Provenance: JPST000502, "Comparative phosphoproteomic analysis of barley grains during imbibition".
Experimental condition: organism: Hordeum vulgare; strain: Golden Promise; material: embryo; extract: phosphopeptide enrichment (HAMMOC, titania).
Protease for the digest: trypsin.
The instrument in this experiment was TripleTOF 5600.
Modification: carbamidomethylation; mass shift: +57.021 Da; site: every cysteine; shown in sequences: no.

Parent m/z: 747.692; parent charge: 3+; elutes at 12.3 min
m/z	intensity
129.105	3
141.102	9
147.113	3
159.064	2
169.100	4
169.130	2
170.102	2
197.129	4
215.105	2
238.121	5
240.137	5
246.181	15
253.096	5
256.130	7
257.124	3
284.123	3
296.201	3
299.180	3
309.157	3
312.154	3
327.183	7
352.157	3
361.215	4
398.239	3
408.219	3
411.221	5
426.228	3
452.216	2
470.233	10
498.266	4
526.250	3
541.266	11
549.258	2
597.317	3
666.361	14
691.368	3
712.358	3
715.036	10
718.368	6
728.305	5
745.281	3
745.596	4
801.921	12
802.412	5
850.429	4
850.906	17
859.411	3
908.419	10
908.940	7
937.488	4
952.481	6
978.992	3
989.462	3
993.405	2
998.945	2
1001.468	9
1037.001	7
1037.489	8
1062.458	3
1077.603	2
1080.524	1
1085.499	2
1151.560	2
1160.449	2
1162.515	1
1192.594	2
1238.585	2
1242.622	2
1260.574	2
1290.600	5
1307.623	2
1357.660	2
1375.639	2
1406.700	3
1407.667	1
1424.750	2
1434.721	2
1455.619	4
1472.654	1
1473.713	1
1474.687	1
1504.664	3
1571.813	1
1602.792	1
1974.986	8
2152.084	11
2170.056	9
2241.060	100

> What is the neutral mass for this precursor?
It is 2240.054 Da, since (m/z − 1.00728) × 3 gives that value.

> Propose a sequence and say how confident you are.
APASVDPVVDDVSRS[Phospho]PAHDVK
Probability: 95%
Competing matches: n/a

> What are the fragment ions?
141.102 is a(2), 147.113 is y(1), 169.100 is b(2), 238.121 is internal PAS-H2O, 240.137 is b(3), 246.181 is y(2), 256.130 is internal PAS, 309.157 is b(4)-H2O, 312.154 is internal VDP, 361.215 is y(3), 398.239 is a(5), 408.219 is b(5)-H2O, 426.228 is b(5), 498.266 is y(4), 526.250 is internal PVVDD, 541.266 is b(6), 666.361 is y(6), 715.036 is precursor-H3PO4^3, 801.921 is y(15)-H3PO4^2, 850.906 is y(15)^2, 908.419 is y(16)^2, 952.481 is y(18)-H3PO4^2, 989.462 is y(8), 1001.468 is y(18)^2, 1037.001 is y(19)^2, 1085.499 is y(20)^2, 1192.594 is y(11)-H3PO4, 1290.600 is y(11), 1307.623 is y(12)-H3PO4, 1406.700 is y(13)-H3PO4, 1504.664 is y(13), 1602.792 is y(15)-H3PO4, 1974.986 is y(19)-H3PO4, 2170.056 is y(20), 2241.060 is precursor

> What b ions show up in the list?
b2, b3, b5 and b6.